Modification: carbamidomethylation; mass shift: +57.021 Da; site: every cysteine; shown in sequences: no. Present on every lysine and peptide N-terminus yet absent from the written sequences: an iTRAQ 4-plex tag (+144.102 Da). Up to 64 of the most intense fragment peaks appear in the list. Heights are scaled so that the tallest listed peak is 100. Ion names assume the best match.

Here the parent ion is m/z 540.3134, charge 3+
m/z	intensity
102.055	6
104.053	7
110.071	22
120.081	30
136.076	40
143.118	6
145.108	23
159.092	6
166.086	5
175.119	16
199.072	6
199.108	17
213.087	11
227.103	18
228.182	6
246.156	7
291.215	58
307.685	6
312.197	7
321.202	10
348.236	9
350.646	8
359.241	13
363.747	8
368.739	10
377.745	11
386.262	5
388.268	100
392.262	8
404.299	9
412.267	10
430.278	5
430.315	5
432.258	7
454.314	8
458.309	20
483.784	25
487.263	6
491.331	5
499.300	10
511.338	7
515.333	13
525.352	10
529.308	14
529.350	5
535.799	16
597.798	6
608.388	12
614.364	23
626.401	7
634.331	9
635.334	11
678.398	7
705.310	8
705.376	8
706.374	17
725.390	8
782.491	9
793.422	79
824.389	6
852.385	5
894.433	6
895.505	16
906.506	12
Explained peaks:
imm(E): 102.055
imm(Y): 136.076
intact tag: 145.108
internal-PE-CO: 199.108
internal-PE: 227.103
b1+: 246.156
y1+: 291.215
y4++: 307.685
b2+: 359.241
y2+: 388.268
a3+: 430.315
b3+: 458.309
y3-H2O+: 499.300
b4+: 515.333
y4+: 614.364
b5+: 678.398
b6+: 793.422
b7+: 906.506
Proposed peptide: TLVGYDLVPEPK [near certain, 99%]
Molecular formula: C70[13C]6H123N15[15N]2O21; Theoretical neutral mass: 1617.9221 Da; Share of listed intensity explained: 51%; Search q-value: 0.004; Protein's organism: Mus musculus; Neutral mass: 1617.918 Da; Residues the ladder does not order: P9-E10

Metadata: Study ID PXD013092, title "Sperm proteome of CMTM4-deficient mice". Taxon: Mus musculus. Conditions of this sample: material: sperm; itraq mix: Cmtm4 knockout and wild type. Cleaved with trypsin. For these measurements the instrument was Q Exactive.